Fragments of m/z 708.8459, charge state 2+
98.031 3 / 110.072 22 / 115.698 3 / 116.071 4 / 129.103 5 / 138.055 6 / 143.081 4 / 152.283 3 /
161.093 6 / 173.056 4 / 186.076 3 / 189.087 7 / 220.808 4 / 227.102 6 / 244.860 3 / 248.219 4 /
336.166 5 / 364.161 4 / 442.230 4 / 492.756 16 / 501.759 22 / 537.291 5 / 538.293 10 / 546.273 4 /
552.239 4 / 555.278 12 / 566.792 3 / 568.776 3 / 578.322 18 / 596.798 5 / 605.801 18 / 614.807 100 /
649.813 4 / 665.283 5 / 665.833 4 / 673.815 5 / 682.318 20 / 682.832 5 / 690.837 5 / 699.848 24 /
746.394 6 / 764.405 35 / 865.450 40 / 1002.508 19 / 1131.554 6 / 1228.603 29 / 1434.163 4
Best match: STPEHTWSSRKT - 99%
Elemental formula: C60H93N19O21; Theoretical neutral mass: 1415.6793 Da; Cleavages seen: 6 of 11; Measured neutral mass: 1415.677 Da; Order not shown by the fragments: S1-T2, S8-T12
Matched peaks: y5 (578.32), y6 +W (764.41), y7 +T (865.45), y8 +H (1002.51), y8++ (501.76), y9 +E (1131.55), y10 +P (1228.60), y10++ (614.81), b2 +ST (189.09), b5 +PEH (552.24), y6-H2O (746.39), y8-H2O++ (492.76), y10-H2O++ (605.80), a2 (161.09), precursor-H2O++ (699.85), int. PE (227.10), int. PEH (364.16), immonium H (110.07)

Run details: The sample is from Homo sapiens. Sample details: strain: U2OS; treatment: hydroxyurea; time: 24 h; extract: His10-SUMO-2 conjugate purification (denaturing). How were the ions fragmented? By HCD.